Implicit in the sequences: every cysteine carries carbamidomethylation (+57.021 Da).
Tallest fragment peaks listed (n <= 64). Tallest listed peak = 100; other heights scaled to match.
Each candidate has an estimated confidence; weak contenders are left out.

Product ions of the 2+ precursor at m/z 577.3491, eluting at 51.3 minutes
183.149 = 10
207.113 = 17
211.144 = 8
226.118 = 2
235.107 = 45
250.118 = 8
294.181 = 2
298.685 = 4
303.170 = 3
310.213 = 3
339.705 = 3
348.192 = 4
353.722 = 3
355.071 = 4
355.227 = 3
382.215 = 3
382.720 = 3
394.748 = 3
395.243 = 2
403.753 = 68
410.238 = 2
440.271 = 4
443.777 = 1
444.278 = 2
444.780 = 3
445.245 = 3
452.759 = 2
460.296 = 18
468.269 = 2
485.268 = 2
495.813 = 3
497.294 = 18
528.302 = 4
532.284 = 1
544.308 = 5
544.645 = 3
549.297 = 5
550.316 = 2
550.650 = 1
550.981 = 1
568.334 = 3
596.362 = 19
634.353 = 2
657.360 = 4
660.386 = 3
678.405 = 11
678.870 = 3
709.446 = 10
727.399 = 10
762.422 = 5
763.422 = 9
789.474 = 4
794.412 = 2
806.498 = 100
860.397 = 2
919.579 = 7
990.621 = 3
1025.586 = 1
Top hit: YALPLVGHRK, probability 0.99
Precursor mass error: +6.0 ppm | Bond coverage: 7 of 9 | Observed mass: 1152.684 Da
Fragment ions:
183.149 → int LP-CO
207.113 → a_2
211.144 → int LP
235.107 → b_2
298.685 → y_5++
310.213 → int PLV
348.192 → b_3
355.227 → y_6++
395.243 → y_7-NH3++
403.753 → y_7++
440.271 → y_3
445.245 → b_4
460.296 → y_8++
495.813 → y_9++
497.294 → y_4
596.362 → y_5
709.446 → y_6
789.474 → y_7-NH3
806.498 → y_7
919.579 → y_8
990.621 → y_9

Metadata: This sample is of Homo sapiens origin. Sample details: run type: fraction series; material: cell lysate tryptic digest; method: 2D SCX-RP UHPLC-MS/MS, long gradients; fraction: SCX 500 mM salt step. Digestion enzyme: trypsin. Fragmentation type: HCD.